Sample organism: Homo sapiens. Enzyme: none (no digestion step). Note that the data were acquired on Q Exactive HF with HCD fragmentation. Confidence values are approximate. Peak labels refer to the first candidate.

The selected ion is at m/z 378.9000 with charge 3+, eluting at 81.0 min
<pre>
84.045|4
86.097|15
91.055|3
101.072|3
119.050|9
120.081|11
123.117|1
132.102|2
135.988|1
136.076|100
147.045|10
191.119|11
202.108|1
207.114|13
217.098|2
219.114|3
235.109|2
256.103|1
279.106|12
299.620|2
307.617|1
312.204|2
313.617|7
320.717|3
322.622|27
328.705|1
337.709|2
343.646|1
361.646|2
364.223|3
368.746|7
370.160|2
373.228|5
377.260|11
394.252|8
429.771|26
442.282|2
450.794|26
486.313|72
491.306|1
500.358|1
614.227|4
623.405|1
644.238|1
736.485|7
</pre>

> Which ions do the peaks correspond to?
132.102: y1, 500.358: y4, 377.260: y6²⁺, 450.794: y7²⁺, 486.313: y8²⁺, 235.109: b2, 736.485: y6-NH3, 368.746: y6-NH3²⁺, 442.282: y7-NH3²⁺, 217.098: b2-H2O, 207.114: a2, 191.119: internal AF-CO, 219.114: internal AF, 86.097: imm L/I, 120.081: imm F, 136.076: imm Y

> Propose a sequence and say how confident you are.
YAFPRVRII (near certain, 99%)